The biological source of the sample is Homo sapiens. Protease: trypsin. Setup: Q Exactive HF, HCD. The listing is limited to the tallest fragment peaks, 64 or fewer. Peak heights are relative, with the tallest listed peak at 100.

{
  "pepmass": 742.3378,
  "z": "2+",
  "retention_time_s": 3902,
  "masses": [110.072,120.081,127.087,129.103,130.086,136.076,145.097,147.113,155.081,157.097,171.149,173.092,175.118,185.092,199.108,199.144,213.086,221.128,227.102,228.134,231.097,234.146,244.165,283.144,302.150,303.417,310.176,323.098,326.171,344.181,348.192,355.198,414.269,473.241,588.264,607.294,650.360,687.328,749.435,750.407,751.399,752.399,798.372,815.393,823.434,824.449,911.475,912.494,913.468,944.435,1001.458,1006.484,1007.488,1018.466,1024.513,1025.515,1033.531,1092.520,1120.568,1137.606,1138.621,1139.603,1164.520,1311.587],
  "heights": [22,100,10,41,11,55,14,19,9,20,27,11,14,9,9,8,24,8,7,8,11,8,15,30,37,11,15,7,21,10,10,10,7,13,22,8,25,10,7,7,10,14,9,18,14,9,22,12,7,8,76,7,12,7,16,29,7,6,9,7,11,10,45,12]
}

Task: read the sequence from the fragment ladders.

The neutral mass calculated from the precursor m/z 742.3378 and charge 2+ is 1482.661 Da.

y series | from C-terminus | start H2O + H+ (19.018):
y1 147.113: +128.095 = K
y2 310.176: +163.063 = Y
y3 473.241: +163.065 = Y
y4 588.264: +115.023 = D
y5 687.328: +99.064 = V
y6 815.393: +128.065 = Q
y7 944.435: +129.042 = E
y8 1001.458: +57.023 = G
y9 1164.520: +163.062 = Y
y10 1311.587: +147.067 = F
How far from the last y ion to MH+? 172.08 = a gap consistent with A + T

Result: [gap 172.08]FYGEQVDYYK, incomplete where a mass is shown.

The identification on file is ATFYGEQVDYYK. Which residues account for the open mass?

AT accounts for the 172.08 gap (calc. 172.085).
The peptide's calculated mass is 1482.667 Da.

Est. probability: 0.99
Fragment assignments:
mz,ion
120.081,F immonium
129.103,y1-H2O
130.086,y1-NH3
136.076,Y immonium
145.097,a2
147.113,y1
155.081,b2-H2O
173.092,b2
228.134,int. QV
302.150,b3-H2O
310.176,y2
473.241,y3
588.264,y4
687.328,y5
798.372,y6-NH3
815.393,y6
944.435,y7
1001.458,y8
1164.520,y9
1311.587,y10